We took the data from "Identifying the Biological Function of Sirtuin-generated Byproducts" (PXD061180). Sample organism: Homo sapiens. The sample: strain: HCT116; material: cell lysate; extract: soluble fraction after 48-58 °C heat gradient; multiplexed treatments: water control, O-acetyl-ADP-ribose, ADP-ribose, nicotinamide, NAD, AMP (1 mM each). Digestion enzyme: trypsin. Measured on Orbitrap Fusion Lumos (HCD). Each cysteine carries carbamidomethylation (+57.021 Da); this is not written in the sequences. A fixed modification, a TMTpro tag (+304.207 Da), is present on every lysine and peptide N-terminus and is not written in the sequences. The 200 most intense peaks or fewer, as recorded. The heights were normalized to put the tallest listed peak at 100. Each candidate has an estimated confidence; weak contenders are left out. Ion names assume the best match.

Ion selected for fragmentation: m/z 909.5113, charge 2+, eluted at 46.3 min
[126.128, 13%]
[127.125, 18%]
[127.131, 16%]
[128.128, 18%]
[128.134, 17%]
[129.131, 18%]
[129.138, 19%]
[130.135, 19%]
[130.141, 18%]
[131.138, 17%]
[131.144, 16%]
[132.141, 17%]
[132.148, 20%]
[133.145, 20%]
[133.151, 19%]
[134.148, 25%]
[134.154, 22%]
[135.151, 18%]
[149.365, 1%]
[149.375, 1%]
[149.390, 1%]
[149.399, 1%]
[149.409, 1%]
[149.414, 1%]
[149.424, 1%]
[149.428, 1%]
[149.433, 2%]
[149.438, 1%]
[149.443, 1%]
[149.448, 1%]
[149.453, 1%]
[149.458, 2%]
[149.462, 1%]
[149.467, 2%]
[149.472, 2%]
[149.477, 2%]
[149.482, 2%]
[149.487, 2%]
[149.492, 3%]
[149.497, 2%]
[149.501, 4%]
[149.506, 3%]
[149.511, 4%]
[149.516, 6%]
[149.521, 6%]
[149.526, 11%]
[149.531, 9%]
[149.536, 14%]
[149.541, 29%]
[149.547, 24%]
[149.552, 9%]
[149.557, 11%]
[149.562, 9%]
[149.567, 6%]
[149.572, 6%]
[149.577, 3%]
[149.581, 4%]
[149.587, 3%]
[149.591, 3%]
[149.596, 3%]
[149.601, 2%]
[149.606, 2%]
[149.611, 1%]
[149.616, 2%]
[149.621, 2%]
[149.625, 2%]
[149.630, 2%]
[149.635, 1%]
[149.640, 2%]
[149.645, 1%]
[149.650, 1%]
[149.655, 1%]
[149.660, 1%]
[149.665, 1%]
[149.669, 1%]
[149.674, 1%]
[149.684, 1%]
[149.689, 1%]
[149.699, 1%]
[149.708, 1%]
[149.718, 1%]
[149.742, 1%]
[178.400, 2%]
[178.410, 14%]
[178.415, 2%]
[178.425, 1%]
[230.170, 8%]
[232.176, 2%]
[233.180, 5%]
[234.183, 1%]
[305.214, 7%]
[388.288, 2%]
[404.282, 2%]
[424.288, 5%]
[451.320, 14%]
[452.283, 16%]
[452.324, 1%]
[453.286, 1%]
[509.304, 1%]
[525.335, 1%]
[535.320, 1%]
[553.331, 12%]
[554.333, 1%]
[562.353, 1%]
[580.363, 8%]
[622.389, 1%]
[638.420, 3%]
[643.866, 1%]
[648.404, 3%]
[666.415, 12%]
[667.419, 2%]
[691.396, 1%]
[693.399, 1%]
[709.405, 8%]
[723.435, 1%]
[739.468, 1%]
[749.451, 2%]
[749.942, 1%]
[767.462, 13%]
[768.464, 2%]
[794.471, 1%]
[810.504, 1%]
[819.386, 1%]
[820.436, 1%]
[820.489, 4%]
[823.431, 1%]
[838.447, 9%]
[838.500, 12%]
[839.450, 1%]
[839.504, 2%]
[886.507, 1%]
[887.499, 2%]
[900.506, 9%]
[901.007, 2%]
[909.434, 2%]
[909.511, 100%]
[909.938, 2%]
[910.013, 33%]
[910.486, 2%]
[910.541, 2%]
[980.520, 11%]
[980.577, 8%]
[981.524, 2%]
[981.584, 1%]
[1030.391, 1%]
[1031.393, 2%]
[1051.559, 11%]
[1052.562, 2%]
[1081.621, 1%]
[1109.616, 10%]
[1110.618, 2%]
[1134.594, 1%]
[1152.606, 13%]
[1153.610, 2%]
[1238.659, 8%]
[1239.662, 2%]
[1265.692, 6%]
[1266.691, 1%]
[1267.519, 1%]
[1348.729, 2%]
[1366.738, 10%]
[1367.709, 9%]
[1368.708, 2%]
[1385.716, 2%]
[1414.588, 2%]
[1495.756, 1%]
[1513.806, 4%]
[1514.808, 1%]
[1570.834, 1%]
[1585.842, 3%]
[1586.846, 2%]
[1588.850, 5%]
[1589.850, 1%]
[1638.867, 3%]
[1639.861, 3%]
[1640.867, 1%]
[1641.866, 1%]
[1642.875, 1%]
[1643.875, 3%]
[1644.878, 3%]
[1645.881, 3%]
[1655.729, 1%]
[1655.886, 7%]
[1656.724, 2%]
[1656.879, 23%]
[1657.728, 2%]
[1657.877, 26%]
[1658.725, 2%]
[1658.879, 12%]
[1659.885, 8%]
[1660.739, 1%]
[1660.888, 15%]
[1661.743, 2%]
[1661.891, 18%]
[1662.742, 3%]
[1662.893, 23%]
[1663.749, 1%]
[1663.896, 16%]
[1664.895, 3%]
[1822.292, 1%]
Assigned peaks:
m/z 451.320: y1 +K
m/z 580.363: y2 +E
m/z 709.405: y3 +E
m/z 838.447: y4 +E
m/z 980.520: y6 +AA
m/z 1051.559: y7 +A
m/z 1152.606: y8 +T
m/z 1265.692: y9 +L
m/z 1366.738: y10 +T
m/z 452.283: b1 +F
m/z 553.331: b2 +T
m/z 666.415: b3 +L
m/z 767.462: b4 +T
m/z 838.500: b5 +A
m/z 980.577: b7 +AA
m/z 1109.616: b8 +E
m/z 1238.659: b9 +E
m/z 1367.709: b10 +E
m/z 562.353: y2-H2O
m/z 691.396: y3-H2O
m/z 820.436: y4-H2O
m/z 1134.594: y8-H2O
m/z 1348.729: y10-H2O
m/z 535.320: b2-H2O
m/z 648.404: b3-H2O
m/z 749.451: b4-H2O
m/z 820.489: b5-H2O
m/z 424.288: a1
m/z 525.335: a2
m/z 638.420: a3
m/z 739.468: a4
m/z 810.504: a5
m/z 1081.621: a8
m/z 900.506: precursor-H2O²⁺
m/z 909.511: precursor²⁺
m/z 305.214: intact tag
m/z 126.128: reporter
m/z 127.125: reporter
m/z 127.131: reporter
m/z 128.128: reporter
m/z 128.134: reporter
m/z 129.131: reporter
m/z 129.138: reporter
m/z 130.135: reporter
m/z 130.141: reporter
m/z 131.138: reporter
m/z 131.144: reporter
m/z 132.141: reporter
m/z 132.148: reporter
m/z 133.145: reporter
m/z 133.151: reporter
m/z 134.148: reporter
m/z 134.154: reporter
m/z 135.151: reporter
m/z 452.324: y1+i
m/z 453.286: b1+i
m/z 554.333: b2+i
m/z 667.419: b3+i
m/z 768.464: b4+i
m/z 839.450: y4+i
m/z 839.504: b5+i
m/z 901.007: precursor-H2O²⁺+i
m/z 910.013: precursor²⁺+i
m/z 981.524: y6+i
m/z 981.584: b7+i
m/z 1052.562: y7+i
m/z 1110.618: b8+i
m/z 1153.610: y8+i
m/z 1239.662: b9+i
m/z 1266.691: y9+i
m/z 1368.708: b10+i
Interpretation: FTLTAAAEEEK
Conf.: near certain, 99%
Mods: only the fixed ones
Explained intensity: 59%
Bond coverage: 9 of 10
Protein's organism: Homo sapiens
Neutral mass: 1817.008 Da